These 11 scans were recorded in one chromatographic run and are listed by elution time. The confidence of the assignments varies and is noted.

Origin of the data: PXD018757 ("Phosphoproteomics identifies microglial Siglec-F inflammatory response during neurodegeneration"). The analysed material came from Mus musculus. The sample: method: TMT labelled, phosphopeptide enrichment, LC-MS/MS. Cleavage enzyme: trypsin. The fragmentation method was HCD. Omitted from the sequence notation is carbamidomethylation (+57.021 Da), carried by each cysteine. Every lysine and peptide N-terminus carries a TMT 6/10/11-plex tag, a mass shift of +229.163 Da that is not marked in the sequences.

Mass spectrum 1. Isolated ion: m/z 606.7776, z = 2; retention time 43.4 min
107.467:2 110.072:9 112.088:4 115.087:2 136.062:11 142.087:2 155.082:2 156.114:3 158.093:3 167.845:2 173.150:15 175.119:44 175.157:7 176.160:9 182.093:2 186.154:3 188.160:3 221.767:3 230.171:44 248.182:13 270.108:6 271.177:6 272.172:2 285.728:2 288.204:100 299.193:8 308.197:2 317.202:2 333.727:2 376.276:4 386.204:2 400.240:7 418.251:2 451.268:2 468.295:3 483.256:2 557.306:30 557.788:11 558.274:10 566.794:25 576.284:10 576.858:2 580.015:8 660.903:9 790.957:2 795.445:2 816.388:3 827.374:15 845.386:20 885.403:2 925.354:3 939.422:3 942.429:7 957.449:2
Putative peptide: S[+79.9663]SGDGPDLR
Conf.: more likely than not
Not ruled out: SS[+79.9663]GDGPDLR (less likely)
The peaks do not settle the modification site.
Fragment annotation under the best match:
112.088	Imm-R-NH3
155.082	internal GP
158.093	y1-NH3
175.119	y1
230.171	whole tag
270.108	internal DGP
271.177	y2-NH3
288.204	y2
386.204	y3-NH3
483.256	y4-NH3
557.306	y5
557.788	precursor-H3PO4++
558.274	b4-H3PO4
816.388	y8
827.374	b7-H3PO4
925.354	b7

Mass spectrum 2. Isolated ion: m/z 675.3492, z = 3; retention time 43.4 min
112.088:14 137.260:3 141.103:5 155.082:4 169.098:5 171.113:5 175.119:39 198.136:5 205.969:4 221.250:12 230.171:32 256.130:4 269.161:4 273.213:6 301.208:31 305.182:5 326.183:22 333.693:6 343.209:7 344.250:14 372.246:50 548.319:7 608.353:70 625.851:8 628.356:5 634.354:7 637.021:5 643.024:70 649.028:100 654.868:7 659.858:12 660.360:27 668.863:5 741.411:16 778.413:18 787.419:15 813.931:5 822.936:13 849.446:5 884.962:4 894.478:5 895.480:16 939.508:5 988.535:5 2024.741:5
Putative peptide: AAPGTGGPTPGRS[+79.9663]PPAPAR
Conf.: more likely than not
Not ruled out: AAPGTGGPT[+79.9663]PGRSPPAPAR (less likely)
The peaks do not settle the modification site.
Fragment annotation under the best match:
112.088	Imm-R-NH3
175.119	y1
230.171	whole tag
256.130	internal PGT
273.213	a1
301.208	b1
326.183	y3-NH3
343.209	y3
344.250	a2
372.246	b2
608.353	y6
659.858	b13-H3PO4++
741.411	b7
939.508	b9

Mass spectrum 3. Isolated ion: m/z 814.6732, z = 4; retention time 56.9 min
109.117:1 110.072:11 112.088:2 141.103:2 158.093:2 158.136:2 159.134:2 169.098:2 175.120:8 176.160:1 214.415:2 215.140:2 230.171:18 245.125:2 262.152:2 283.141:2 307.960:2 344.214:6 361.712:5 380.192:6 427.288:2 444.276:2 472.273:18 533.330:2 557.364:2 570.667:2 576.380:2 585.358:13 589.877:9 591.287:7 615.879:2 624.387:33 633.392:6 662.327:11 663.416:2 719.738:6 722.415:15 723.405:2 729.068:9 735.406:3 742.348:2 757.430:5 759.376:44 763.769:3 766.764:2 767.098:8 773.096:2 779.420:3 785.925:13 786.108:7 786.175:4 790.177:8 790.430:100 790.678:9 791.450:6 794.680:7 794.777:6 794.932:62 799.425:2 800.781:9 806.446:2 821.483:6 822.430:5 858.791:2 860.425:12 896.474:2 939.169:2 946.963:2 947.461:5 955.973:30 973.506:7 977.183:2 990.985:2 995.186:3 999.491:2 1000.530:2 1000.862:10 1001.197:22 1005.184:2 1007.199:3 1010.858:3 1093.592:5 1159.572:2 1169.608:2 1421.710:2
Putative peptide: NQIHVKS[+79.9663]PPREGSQGELTPANSQSR
Conf.: highly likely
Theoretical neutral mass: 3254.6563 Da; Cleavages seen: 15 of 24
Fragment annotation:
110.072	Imm-H
112.088	Imm-R-NH3
141.103	internal PA-CO
158.093	y1-NH3
169.098	internal PA
175.120	y1
215.140	internal LT
230.171	whole tag
245.125	y2-NH3
262.152	y2
283.141	internal PAN
344.214	b1
361.712	b4++
380.192	y7++
444.276	a2
472.273	b2
557.364	a3
585.358	b3
589.877	b6++
591.287	y5
624.387	b7-H3PO4++
662.327	y6
722.415	b4
742.348	y7-NH3
759.376	y7
790.177	precursor-H3PO4++++
799.425	b17+++
821.483	b5
860.425	y8
946.963	y18-H2O++
947.461	y18-NH3++
955.973	y18++
973.506	y9
1159.572	y11

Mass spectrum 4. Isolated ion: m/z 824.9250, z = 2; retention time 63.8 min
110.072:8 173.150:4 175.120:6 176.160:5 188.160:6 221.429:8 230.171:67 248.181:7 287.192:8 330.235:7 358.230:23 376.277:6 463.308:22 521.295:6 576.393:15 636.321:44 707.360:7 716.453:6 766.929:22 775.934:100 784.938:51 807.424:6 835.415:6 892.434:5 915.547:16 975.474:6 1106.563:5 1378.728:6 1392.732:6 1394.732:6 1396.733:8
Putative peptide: GAYDAQGT[+79.9663]LSK
Conf.: almost certain
Theoretical neutral mass: 1647.8275 Da; Cleavages seen: 10 of 10
Fragment annotation:
230.171	whole tag
287.192	b1
330.235	a2
358.230	b2
376.277	y1
463.308	y2
521.295	b3
576.393	y3
636.321	b4
707.360	b5
716.453	y5-H3PO4
775.934	precursor-H3PO4++
807.424	a6
835.415	b6
892.434	b7
915.547	y7-H3PO4
975.474	b8-H3PO4

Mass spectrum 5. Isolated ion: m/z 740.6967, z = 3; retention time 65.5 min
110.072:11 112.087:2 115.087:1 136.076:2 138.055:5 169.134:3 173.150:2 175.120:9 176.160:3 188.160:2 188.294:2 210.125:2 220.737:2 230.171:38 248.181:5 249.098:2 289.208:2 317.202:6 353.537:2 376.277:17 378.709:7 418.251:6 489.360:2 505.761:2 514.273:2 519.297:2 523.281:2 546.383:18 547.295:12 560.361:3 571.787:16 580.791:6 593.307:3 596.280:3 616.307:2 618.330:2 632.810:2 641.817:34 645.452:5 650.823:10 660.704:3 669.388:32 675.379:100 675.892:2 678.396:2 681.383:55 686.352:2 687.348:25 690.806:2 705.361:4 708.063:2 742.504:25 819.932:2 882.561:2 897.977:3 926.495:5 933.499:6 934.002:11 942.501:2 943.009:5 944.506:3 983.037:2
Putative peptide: STEAS[+79.9663]PSRDAS[+79.9663]PVGLK
Conf.: more likely than not
Not ruled out: STEASPS[+79.9663]RDAS[+79.9663]PVGLK (less likely)
The peaks do not settle the modification site.
Fragment annotation under the best match:
112.087	Imm-R-NH3
230.171	whole tag
289.208	a1
317.202	b1
376.277	y1
418.251	b2
489.360	y2
514.273	b8-H3PO4++
519.297	a3
546.383	y3
547.295	b3
571.787	b9-H3PO4++
618.330	b4
645.452	y4
669.388	y11-H3PO4++
687.348	b5-H3PO4
690.806	b11-H3PO4++
742.504	y5
882.561	y7-H3PO4

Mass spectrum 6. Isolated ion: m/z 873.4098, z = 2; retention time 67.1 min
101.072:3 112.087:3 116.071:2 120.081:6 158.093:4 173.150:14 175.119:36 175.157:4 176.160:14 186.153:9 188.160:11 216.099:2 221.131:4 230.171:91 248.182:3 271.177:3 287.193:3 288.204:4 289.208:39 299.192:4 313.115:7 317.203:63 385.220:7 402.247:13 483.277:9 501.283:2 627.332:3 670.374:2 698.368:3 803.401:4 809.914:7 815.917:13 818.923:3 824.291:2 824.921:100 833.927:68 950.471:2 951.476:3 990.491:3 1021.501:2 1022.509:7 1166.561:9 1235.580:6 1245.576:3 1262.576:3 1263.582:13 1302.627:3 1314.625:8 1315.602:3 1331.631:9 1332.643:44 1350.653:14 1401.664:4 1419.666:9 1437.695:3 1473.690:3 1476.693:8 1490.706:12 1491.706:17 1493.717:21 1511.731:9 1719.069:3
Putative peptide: SPSGS[+79.9663]AFGSQENLR
Conf.: highly likely
Not ruled out: SPS[+79.9663]GSAFGSQENLR (less likely)
The peaks do not settle the modification site.
Theoretical neutral mass: 1744.7984 Da; Cleavages seen: 8 of 13
Fragment annotation under the best match:
101.072	Imm-Q
112.087	Imm-R-NH3
120.081	Imm-F
158.093	y1-NH3
175.119	y1
230.171	whole tag
271.177	y2-NH3
288.204	y2
289.208	a1
317.203	b1
385.220	y3-NH3
402.247	y3
483.277	b3-H2O
501.283	b3
627.332	b5-H3PO4
698.368	b6-H3PO4
803.401	y7
950.471	y8
951.476	y8 13C
1021.501	y9
1331.631	y13-H3PO4

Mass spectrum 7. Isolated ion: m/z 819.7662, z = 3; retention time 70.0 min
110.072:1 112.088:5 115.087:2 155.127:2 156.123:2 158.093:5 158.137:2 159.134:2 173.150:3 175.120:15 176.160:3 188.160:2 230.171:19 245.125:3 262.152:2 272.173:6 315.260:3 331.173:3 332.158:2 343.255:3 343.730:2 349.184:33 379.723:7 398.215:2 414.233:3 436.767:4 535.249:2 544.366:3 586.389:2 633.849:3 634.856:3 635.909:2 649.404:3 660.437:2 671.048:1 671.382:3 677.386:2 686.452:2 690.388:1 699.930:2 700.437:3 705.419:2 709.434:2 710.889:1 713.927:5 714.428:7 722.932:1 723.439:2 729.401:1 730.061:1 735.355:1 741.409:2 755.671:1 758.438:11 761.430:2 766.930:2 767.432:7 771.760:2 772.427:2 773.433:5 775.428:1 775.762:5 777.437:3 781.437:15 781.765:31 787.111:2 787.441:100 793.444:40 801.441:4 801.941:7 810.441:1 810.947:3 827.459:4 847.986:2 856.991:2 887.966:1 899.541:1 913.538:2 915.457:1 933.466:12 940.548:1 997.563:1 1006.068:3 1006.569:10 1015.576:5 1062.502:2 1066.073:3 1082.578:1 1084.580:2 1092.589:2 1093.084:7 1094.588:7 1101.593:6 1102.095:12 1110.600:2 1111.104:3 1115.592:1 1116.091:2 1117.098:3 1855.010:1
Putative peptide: LSRGDS[+79.9663]LKEPTSIADSSR
Conf.: almost certain
Theoretical neutral mass: 2456.2678 Da; Cleavages seen: 10 of 17
Fragment annotation:
112.088	Imm-R-NH3
158.093	y1-NH3
175.120	y1
230.171	whole tag
245.125	y2-NH3
262.152	y2
315.260	a1
331.173	y3-H2O
332.158	y3-NH3
343.255	b1
349.184	y3
379.723	b5++
414.233	b6-H3PO4++
535.249	y5
586.389	b3
649.404	b8-H3PO4++
713.927	b9-H3PO4++
714.428	b9-H3PO4++ 13C
741.409	b5-NH3
758.438	b5
766.930	y12++
787.111	precursor-H3PO4+++
801.441	y13-H3PO4++
827.459	b6-H3PO4
915.457	y9-H2O
933.466	y9
940.548	b7-H3PO4
1006.068	b15-H3PO4++
1062.502	y10

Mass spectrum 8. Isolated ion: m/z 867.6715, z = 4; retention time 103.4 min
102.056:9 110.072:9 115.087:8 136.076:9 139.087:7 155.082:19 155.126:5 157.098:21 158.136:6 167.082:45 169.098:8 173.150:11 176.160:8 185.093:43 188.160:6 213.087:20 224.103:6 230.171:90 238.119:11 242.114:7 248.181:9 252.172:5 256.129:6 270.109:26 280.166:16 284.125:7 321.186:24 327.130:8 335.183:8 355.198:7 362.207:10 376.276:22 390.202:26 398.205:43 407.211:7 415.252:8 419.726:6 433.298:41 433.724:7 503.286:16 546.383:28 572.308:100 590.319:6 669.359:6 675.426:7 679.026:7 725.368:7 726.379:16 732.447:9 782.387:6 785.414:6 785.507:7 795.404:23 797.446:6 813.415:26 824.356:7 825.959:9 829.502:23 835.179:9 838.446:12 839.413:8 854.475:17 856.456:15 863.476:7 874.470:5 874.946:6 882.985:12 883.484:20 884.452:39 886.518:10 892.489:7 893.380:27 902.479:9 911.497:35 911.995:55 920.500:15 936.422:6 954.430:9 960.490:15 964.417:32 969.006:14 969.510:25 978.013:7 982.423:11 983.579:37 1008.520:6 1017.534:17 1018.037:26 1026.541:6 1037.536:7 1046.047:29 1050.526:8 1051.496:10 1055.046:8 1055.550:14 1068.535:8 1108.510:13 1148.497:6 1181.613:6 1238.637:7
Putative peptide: CLS[+79.9663]PGSAPSLGPDGGGGGSGLRAS[+79.9663]PGPGELGK
Conf.: more likely than not
Not ruled out: CLS[+79.9663]PGSAPSLGPDGGGGGS[+79.9663]GLRASPGPGELGK (less likely)
The peaks do not settle the modification site.
Fragment annotation under the best match:
102.056	Imm-E
155.082	internal PG
157.098	internal PS-CO
167.082	internal PS-H2O
169.098	internal AP
185.093	internal PS
213.087	internal PD
224.103	internal PGS-H2O
230.171	whole tag
238.119	internal SAP-H2O
242.114	internal PGS
256.129	internal SAP
270.109	internal GPD
284.125	internal PGE
327.130	internal GPDG
355.198	internal PSLG
362.207	a1
376.276	y1
390.202	b1
415.252	y6++
433.298	y2
503.286	b2
546.383	y3
572.308	b3-H3PO4
669.359	b4-H3PO4
675.426	y4
726.379	b5-H3PO4
732.447	y5
797.446	y15-H3PO4++
813.415	b6-H3PO4
824.356	b5
825.959	y16-H3PO4++
829.502	y6
854.475	y17-H3PO4++
874.946	y16++
882.985	y18-H3PO4++
883.484	y18-H3PO4++ 13C
884.452	b7-H3PO4
886.518	y7
893.380	b6-H2O
911.497	y19-H3PO4++
911.995	y19-H3PO4++ 13C
954.430	a7
960.490	y19++
964.417	b7-H2O
969.006	y20-H3PO4++
969.510	y20-H3PO4++ 13C
982.423	b7
983.579	y8
1017.534	y21-H3PO4++
1018.037	y21-H3PO4++ 13C
1046.047	y22-H3PO4++
1068.535	b9-H3PO4
1148.497	b9-H2O
1181.613	b10-H3PO4
1238.637	b11-H3PO4

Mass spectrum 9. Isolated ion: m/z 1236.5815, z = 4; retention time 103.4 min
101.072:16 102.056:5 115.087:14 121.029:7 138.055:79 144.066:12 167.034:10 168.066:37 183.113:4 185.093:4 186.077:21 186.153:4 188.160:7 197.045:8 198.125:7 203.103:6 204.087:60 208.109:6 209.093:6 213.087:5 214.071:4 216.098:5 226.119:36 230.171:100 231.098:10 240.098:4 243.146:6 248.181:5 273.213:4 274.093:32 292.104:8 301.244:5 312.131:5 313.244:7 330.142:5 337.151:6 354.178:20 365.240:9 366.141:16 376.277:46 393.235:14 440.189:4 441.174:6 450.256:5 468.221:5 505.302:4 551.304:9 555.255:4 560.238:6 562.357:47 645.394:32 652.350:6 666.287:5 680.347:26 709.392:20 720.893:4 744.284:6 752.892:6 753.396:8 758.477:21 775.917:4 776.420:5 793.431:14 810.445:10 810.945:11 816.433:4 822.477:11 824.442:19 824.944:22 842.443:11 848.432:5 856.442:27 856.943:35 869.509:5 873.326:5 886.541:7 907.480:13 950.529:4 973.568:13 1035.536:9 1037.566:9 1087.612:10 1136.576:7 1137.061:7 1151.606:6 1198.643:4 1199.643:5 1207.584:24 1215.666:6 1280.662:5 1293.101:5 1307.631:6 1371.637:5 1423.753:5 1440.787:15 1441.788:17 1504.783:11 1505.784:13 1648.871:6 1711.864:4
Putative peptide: YGTELNQGDM[+15.9949]KPPSYDS[+79.9663]DEGNETEVQPQQNSQLM[+15.9949]WK
Conf.: less likely
Not ruled out: YGTELNQGDM[+15.9949]KPPS[+79.9663]YDSDEGNETEVQPQQNSQLM[+15.9949]WK (less likely); YGTELNQGDM[+15.9949]KPPSYDSDEGNET[+79.9663]EVQPQQNSQLM[+15.9949]WK (less likely); YGTELNQGDM[+15.9949]KPPSY[+79.9663]DSDEGNETEVQPQQNSQLM[+15.9949]WK (less likely)
The peaks do not settle the modification site.
Fragment annotation under the best match:
101.072	Imm-Q
102.056	Imm-E
230.171	whole tag
312.131	internal QNS-H2O
330.142	internal QNS
354.178	internal QPQ
365.240	a1
376.277	y1
393.235	b1
450.256	b2
468.221	internal PQQN
551.304	b3
555.255	internal PQQNS
560.238	internal PPSYD
562.357	y2
645.394	y3-CH4SO
652.350	a4
680.347	b4
709.392	y3
720.893	y10-CH4SO++
752.892	y10++
753.396	y10++ 13C
758.477	y4-CH4SO
793.431	b5
822.477	y4
856.442	b11++
856.943	b11++ 13C
886.541	y5-CH4SO
907.480	b6
950.529	y5
973.568	y6-CH4SO
1035.536	b7
1037.566	y6
1087.612	y7-CH4SO
1151.606	y7
1207.584	b9
1215.666	y8-CH4SO
1440.787	y10-CH4SO
1441.788	y10-CH4SO 13C
1504.783	y10
1505.784	y10 13C
1711.864	b11

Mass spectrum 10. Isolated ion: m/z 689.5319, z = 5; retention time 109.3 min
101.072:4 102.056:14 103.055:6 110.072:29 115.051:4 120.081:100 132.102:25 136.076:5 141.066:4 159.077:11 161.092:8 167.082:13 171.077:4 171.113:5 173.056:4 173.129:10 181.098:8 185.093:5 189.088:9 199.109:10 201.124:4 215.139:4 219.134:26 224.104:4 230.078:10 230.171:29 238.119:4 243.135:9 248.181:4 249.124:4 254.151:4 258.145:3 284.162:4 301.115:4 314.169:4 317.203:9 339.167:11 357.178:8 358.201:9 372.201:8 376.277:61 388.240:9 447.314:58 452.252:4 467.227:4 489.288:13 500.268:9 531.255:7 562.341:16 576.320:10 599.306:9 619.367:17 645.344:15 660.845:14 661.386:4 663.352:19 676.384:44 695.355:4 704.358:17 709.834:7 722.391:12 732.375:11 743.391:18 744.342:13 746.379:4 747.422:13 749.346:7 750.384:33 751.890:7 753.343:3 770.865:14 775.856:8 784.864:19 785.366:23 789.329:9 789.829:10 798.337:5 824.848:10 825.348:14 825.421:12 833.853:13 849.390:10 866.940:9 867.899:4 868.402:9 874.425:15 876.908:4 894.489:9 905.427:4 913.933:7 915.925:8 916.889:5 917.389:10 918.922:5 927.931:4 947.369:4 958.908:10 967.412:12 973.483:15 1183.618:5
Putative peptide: SNS[+79.9663]FSDEREFSAPSTPTGTLEFAGGDAK
Conf.: more likely than not
Not ruled out: SNSFS[+79.9663]DEREFSAPSTPTGTLEFAGGDAK (less likely)
The peaks do not settle the modification site.
Fragment annotation under the best match:
102.056	Imm-E
120.081	Imm-F
230.078	internal GGD
230.171	whole tag
301.115	internal AGGD
317.203	b1
357.178	internal APST
376.277	y1
447.314	y2
500.268	b3-H3PO4
562.341	y3
599.306	internal PTGTLE
619.367	y4
676.384	y5
747.422	y6
749.346	b11-H3PO4++
784.864	b12-H3PO4++
785.366	b12-H3PO4++ 13C
789.329	b11-H2O++
789.829	b11-NH3++
798.337	b11++
824.848	b12-H2O++
825.348	b12-NH3++
833.853	b12++
849.390	b6-H3PO4
876.908	b14-H3PO4++
894.489	y7
916.889	b14-H2O++
917.389	b14-NH3++
947.369	b6
967.412	b15-H2O++

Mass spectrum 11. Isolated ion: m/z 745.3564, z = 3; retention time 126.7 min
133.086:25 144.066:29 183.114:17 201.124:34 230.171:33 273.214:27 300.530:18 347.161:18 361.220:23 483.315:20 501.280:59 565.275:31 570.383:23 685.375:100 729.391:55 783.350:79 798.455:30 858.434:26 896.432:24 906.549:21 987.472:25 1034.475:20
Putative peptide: AS[+79.9663]LSDLSSLEEVEGM[+15.9949]SVR
Conf.: more likely than not
Not ruled out: ASLS[+79.9663]DLSSLEEVEGM[+15.9949]SVR (less likely)
The peaks do not settle the modification site.
Fragment annotation under the best match:
183.114	internal LS-H2O
201.124	internal LS
230.171	whole tag
273.214	a1
361.220	y3
483.315	b3-H3PO4
501.280	y5-CH4SO
565.275	y5
685.375	b5-H3PO4
729.391	y7-CH4SO
783.350	b5
798.455	b6-H3PO4
858.434	y8-CH4SO
896.432	b6
987.472	y9-CH4SO